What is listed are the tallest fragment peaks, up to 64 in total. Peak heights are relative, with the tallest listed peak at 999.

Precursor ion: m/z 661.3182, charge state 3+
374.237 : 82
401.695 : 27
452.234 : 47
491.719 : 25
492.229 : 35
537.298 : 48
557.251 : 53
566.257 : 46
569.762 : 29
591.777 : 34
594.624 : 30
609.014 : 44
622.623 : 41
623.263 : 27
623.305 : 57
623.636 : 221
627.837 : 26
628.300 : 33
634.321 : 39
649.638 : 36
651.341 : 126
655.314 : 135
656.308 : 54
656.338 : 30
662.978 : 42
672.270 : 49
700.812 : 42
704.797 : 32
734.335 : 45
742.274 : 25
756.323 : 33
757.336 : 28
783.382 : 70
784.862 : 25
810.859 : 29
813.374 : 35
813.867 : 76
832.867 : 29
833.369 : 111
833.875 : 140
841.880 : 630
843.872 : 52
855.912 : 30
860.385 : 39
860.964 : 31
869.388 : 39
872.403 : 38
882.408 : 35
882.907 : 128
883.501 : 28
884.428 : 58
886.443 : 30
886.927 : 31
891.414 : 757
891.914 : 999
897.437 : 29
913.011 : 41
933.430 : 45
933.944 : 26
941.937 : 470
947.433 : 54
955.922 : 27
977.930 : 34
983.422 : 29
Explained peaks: 374.237: y3; 537.298: y4; 591.777: b12-H2O++; 628.300: y10-H2O++; 634.321: b7-H2O; 651.341: y5; 655.314: p-H2O+++; 734.335: y12++; 784.862: y13++; 813.374: y14++; 832.867: y15-H2O++; 833.369: y15-NH3++; 833.875: y15-NH3++ isotope; 841.880: y15++; 882.408: y16-H2O++; 882.907: y16-NH3++; 891.414: y16++; 891.914: y16++ isotope; 933.430: y17-NH3++; 941.937: y17++
Suggested sequence: VTVGGTHGFDQTMNYNLK (almost certain, 99%)
PTMs: none
Monoisotopic mass: 1980.9364 Da
Precursor error: -1.8 ppm
Share of listed intensity explained: 68%
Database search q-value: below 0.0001
Residues whose order the peaks leave open: H7-M13, N16-K18

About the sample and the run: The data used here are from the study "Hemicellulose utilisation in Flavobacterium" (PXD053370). The biological material was derived from Flavobacterium sp. F52. Recorded for this sample: strain: DSM2064 (UW101); material: whole cells; medium: minimal A medium with xyloglucan. Digestion protease: trypsin. Acquisition instrument: Orbitrap Fusion.